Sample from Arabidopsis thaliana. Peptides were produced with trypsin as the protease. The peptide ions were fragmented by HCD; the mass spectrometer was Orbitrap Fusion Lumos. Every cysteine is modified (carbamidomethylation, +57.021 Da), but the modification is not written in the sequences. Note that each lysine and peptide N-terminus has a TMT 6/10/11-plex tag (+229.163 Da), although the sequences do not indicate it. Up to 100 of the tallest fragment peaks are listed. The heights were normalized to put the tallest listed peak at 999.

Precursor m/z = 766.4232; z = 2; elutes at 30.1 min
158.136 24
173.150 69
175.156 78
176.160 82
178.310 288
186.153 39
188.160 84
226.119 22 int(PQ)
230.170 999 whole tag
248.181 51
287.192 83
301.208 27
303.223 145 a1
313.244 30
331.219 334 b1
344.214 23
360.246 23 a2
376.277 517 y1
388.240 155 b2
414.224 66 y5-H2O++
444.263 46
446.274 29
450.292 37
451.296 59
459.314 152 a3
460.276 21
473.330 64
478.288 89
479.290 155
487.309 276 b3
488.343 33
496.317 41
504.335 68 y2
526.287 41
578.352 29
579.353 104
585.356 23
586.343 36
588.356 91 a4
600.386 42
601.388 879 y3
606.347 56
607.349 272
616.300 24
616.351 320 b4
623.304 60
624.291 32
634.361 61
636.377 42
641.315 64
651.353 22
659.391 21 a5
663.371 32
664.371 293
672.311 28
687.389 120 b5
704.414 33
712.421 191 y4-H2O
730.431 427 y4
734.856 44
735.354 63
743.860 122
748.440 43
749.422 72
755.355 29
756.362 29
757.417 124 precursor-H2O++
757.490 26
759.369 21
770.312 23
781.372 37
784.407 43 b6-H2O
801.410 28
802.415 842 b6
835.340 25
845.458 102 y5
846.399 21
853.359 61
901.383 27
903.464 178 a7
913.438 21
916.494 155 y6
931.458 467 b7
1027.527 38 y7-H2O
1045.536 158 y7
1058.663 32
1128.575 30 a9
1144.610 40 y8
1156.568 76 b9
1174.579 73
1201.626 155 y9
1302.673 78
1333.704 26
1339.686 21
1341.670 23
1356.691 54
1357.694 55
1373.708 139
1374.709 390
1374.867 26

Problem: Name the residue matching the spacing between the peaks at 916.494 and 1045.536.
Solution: The peaks are 129.042 apart, matching glutamate (E) with residue mass 129.043.

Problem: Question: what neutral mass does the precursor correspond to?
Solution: It comes to 1530.832 Da, via (m/z − 1.00728) × 2.

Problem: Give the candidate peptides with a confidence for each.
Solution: TGVEADEPQK (high)

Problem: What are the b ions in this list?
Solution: b1, b2, b3, b4, b5, b6, b7 and b9.

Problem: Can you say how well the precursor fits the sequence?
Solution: The deviation from the calculated m/z of 766.4220 is +1.5 ppm.

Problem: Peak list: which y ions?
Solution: y1, y2, y3, y4, y5, y6, y7, y8 and y9.